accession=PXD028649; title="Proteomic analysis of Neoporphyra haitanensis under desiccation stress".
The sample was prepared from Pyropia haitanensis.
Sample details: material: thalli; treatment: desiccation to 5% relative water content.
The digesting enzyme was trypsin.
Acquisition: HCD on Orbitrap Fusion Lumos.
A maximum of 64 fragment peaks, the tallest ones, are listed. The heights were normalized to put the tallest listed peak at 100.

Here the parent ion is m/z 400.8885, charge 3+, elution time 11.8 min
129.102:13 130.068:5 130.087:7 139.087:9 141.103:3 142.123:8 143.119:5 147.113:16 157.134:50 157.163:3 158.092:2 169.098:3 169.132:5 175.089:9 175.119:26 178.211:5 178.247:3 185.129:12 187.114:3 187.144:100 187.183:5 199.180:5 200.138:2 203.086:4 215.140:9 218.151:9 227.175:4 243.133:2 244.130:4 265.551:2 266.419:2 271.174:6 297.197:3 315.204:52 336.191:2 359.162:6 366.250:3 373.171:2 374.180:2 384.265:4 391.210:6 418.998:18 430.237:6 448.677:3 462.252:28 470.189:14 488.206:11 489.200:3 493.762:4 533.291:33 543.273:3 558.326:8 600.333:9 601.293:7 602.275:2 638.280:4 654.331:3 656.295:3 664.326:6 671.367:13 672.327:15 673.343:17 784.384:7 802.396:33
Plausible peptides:
1) TIAIEDKDPAK	99%
Theoretical neutral mass: 1199.6398 Da; Precursor error: +3.2 ppm; Backbone bonds with an ion: 7 of 10; From protein: Heat shock protein 22 (HSP22, A0A096ZSN4); Position in protein: 161-171; Order not shown by the fragments: T1-I2, A3-I4, E5-D6
Fragment matches: 147.113 (y1 +K); 218.151 (y2 +A); 315.204 (y3 +P); 430.237 (y4 +D); 558.326 (y5 +K); 802.396 (y7 +ED); 493.762 (y9 2+ +AI); 215.140 (b2 +TI); 129.102 (y1-H2O); 130.087 (y1-NH3); 200.138 (y2-H2O); 784.384 (y7-H2O); 187.144 (a2); 373.171 (internal EDK)